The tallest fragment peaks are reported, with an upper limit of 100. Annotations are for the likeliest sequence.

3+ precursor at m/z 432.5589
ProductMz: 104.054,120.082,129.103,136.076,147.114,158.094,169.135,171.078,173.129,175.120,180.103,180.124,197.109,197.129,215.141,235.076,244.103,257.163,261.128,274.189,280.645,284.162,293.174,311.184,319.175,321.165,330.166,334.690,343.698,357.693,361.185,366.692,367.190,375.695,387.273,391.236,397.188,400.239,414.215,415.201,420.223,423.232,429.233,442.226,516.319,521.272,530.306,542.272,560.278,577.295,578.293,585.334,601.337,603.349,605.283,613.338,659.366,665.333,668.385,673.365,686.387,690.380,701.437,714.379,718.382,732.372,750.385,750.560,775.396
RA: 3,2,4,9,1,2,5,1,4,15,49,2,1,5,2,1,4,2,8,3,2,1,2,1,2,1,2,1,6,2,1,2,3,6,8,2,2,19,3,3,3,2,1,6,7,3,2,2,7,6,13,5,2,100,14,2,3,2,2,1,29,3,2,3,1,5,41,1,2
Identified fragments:
* 175.120 = y1
* 578.293 = y6
* 136.076 = Y immonium
* 560.278 = y6-H2O
* 442.226 = b4
* 521.272 = y5
* 420.223 = y4
* 690.380 = a6
* 104.054 = M immonium
* 319.175 = y3
* 280.645 = y6-H2O++
* 293.174 = b3-H2O
* 775.396 = b7
* 158.094 = y1-NH3
* 673.365 = y7-H2O
* 311.184 = b3
* 718.382 = b6
Matches: {"RPGMYIGTTGSR": "very high"}
Mods: none | Molecular formula: C54H90N18O17S | Calculated monoisotopic mass: 1294.6452 Da | Mass error: +7.4 ppm | Intensity explained: 16% | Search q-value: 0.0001 | Species: Acididesulfobacillus acetoxydans | Residues whose order the peaks leave open: R1-G3, Y5-I6, G10-S11
Looks chimeric with: IM(+15.99)SELVR/2 at m/z 432.24, with b2 261.128, y2 274.189, y3 387.273, y4 516.319, y5 603.349, y6 750.385

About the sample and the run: The sample was obtained from Acididesulfobacillus acetoxydans. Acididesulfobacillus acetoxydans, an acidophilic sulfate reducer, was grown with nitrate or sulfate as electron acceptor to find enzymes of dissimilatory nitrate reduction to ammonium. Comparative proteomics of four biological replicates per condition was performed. Peptides were generated by digestion with trypsin. Instrument: Orbitrap Exploris 480 (fragmentation by HCD).